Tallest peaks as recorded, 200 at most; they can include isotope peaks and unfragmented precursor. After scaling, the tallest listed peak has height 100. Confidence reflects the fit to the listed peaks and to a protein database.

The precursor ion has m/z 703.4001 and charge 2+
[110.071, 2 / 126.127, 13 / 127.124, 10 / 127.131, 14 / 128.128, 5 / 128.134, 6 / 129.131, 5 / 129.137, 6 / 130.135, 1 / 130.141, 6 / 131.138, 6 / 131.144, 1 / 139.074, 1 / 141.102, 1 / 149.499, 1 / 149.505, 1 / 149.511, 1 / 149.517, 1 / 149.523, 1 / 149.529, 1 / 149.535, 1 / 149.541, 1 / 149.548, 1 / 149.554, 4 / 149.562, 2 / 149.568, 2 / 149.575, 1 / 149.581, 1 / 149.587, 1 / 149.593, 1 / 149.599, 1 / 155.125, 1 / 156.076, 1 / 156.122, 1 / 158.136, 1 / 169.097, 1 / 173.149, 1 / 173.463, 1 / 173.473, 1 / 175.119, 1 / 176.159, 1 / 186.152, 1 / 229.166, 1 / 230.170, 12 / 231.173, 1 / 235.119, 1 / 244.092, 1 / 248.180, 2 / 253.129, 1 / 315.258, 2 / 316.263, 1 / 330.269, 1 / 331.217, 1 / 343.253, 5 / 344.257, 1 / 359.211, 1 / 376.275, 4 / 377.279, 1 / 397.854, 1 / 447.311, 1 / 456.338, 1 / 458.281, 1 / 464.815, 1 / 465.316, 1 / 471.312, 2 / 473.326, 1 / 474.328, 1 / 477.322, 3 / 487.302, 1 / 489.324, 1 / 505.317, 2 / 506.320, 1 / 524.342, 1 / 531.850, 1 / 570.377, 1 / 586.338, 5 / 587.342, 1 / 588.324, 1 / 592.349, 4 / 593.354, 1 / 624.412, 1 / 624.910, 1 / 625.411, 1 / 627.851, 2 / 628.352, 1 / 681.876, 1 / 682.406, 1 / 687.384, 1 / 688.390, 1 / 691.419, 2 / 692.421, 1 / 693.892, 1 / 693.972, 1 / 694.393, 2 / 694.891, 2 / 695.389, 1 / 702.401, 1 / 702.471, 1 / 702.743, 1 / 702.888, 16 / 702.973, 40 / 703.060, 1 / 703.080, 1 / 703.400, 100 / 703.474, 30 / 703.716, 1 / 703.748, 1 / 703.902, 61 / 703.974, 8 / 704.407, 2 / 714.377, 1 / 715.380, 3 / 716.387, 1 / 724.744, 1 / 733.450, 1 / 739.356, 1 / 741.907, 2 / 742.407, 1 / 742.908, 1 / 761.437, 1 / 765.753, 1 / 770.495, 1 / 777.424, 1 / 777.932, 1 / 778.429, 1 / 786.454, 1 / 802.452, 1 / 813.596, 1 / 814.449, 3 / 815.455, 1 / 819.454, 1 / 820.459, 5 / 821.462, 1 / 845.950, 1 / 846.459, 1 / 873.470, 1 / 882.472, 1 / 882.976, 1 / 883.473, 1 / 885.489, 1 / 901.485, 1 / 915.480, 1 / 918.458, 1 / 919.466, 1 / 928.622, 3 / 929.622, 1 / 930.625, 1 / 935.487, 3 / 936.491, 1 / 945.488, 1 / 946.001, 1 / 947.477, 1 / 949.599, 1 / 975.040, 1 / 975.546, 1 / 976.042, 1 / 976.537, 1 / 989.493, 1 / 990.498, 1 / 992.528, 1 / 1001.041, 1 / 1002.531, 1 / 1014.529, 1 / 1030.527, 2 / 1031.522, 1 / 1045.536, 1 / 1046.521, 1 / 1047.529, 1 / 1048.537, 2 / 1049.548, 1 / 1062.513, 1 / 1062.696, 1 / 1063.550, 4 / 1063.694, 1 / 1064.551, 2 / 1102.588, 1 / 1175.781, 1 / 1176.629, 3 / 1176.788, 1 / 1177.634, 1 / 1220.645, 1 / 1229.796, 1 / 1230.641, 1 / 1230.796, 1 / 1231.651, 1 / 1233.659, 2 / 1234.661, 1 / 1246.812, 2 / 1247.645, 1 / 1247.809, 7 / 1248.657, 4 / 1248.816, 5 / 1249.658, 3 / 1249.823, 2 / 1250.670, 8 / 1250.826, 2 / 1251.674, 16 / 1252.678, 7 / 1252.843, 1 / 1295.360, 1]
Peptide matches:
  (tmt)-LQDEVSEK(tmt) [99%]
Modified residues: a TMT 6/10/11-plex tag on the N-terminus and a TMT 6/10/11-plex tag on K8
Theoretical neutral mass: 1404.7866 Da
Precursor error: -0.7 ppm
Backbone bonds with an ion: 7 of 7
Protein: LysM domain-containing protein (CTHT_0025200, G0S5W8)
Protein's organism: Chaetomium thermophilum
Peak identities: 126.127: tag reporter, 127.124: tag reporter, 127.131: tag reporter, 128.128: tag reporter, 128.134: tag reporter, 129.131: tag reporter, 129.137: tag reporter, 130.135: tag reporter, 130.141: tag reporter, 131.138: tag reporter, 131.144: tag reporter, 230.170: cleaved tag, 231.173: cleaved tag 13C, 315.258: a(1), 316.263: a(1) 13C, 343.253: b(1), 344.257: b(1) 13C, 376.275: y(1), 377.279: y(1) 13C, 471.312: b(2), 487.302: y(2)-H2O, 505.317: y(2), 506.320: y(2) 13C, 586.338: b(3), 587.342: b(3) 13C, 592.349: y(3), 593.354: y(3) 13C, 687.384: a(4), 691.419: y(4), 692.421: y(4) 13C, 694.393: p-H2O 2+, 694.891: p-H2O 2+ 13C, 695.389: p-H2O 2+ 13C2, 703.400: p 2+, 715.380: b(4), 716.387: b(4) 13C, 786.454: a(5), 802.452: y(5)-H2O, 814.449: b(5), 815.455: b(5) 13C, 820.459: y(5), 821.462: y(5) 13C, 901.485: b(6), 918.458: y(6)-NH3, 919.466: y(6)-NH3 13C, 935.487: y(6), 936.491: y(6) 13C, 1002.531: a(7), 1030.527: b(7), 1031.522: b(7) 13C, 1045.536: y(7)-H2O, 1046.521: y(7)-NH3, 1047.529: y(7)-NH3 13C, 1063.550: y(7), 1064.551: y(7) 13C

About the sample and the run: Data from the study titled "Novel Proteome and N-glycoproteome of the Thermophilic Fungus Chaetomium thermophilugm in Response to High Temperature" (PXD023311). Taxon: Thermochaetoides thermophila. The study asks how the thermophilic fungus Chaetomium thermophilum adapts to high temperature. Mycelia grown for 3 days at the minimum, optimum and maximum growth temperatures (30, 50 and 55 °C) were compared by TMT-labelled quantitative proteomics and HILIC-enriched N-glycoproteomics. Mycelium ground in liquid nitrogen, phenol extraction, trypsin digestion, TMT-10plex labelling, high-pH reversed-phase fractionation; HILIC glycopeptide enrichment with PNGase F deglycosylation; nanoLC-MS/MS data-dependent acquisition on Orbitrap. The sample: strain: CGMCC 3.17990; material: mycelium; medium: CCM medium; time: 3 days growth; temperature: 30, 50 and 55 °C mixed in one TMT set; fraction: 3. Enzymatic digestion was performed using trypsin. Setup: Q Exactive Plus, HCD.